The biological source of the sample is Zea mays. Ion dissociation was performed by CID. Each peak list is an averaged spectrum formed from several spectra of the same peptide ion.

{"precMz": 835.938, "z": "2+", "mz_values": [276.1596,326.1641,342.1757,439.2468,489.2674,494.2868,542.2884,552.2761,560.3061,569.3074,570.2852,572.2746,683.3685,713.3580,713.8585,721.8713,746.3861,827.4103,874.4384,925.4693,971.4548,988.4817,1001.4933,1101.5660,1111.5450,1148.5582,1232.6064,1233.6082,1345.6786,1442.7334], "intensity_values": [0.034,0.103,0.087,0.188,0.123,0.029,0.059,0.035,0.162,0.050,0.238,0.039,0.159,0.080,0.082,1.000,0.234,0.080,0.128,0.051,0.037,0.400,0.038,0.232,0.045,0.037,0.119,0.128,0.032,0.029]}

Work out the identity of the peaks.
{"y2": 276.1596, "y4": 489.2674, "y5": 560.3061, "y6": 746.3861, "y7": 874.4384, "y8": 988.4817, "y9": 1101.5660, "y10": 1232.6064, "y11": 1345.6786, "y12": 1442.7334, "y12++": 721.8713, "b3": 326.1641, "b4": 439.2468, "b5": 570.2852, "b6": 683.3685, "b8": 925.4693, "b9": 1111.5450, "y5-H2O": 542.2884, "y8-NH3": 971.4548, "y12-NH3++": 713.3580, "b5-H2O": 552.2761, "precursor-NH3++": 827.4103, "int. PLM": 342.1757, "int. PLMIN": 569.3074, "y12-NH3++ iso1": 713.8585, "y10 iso1": 1233.6082}

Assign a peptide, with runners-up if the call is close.
DLPLMINQWANVTR
How sure: 0.99